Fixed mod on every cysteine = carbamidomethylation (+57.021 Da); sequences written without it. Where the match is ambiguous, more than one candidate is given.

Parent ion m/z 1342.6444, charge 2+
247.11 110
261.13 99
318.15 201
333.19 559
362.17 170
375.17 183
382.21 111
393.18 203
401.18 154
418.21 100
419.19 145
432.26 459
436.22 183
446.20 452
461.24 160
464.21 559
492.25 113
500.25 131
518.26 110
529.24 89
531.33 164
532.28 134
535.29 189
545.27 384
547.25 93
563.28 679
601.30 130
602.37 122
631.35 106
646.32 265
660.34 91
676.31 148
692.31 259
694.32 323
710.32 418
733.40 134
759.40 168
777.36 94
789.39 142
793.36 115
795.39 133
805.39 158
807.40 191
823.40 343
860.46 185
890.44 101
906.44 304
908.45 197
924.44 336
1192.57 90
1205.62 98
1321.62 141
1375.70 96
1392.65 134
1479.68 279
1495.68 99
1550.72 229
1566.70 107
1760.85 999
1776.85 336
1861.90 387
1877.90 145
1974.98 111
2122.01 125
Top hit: AGYTAVM(ox)ITPLASAETNEDMAVVWK
Est. probability: 99%
Modifications: oxidation on M7; Molecular formula: C118H186N28O39S2; Calculated monoisotopic mass: 2683.2873 Da; Precursor mass error: -4.9 ppm; Explained intensity: 74%; Protein: KN motif and ankyrin repeat domain-containing protein 4 (KANK4, Q5T7N3)
Marked peaks:
247.11	int(VM(ox))
261.13	int(M(ox)I)
318.15	int(AVM(ox))
333.19	y2
362.17	int(M(ox)IT)
375.17	b4-H2O
393.18	b4
419.19	int(TAVM(ox))
432.26	y3
436.22	a5
446.20	b5-H2O
461.24	int(VM(ox)IT)
464.21	b5
531.33	y4
535.29	a6
545.27	b6-H2O
563.28	b6
602.37	y5
646.32	b7-CH4SO
692.31	b7-H2O
710.32	b7
733.40	y6
759.40	b8-CH4SO
805.39	b8-H2O
823.40	b8
860.46	b9-CH4SO
906.44	b9-H2O
924.44	b9
1192.57	y10
1205.62	b12
1321.62	y11
1392.65	y12
1479.68	y13
1550.72	y14
1760.85	y16
1861.90	y17
1974.98	y18
2122.01	y19

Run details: Source species: Homo sapiens. Enzyme used for proteolysis: trypsin. The technique used to fragment the peptides was HCD.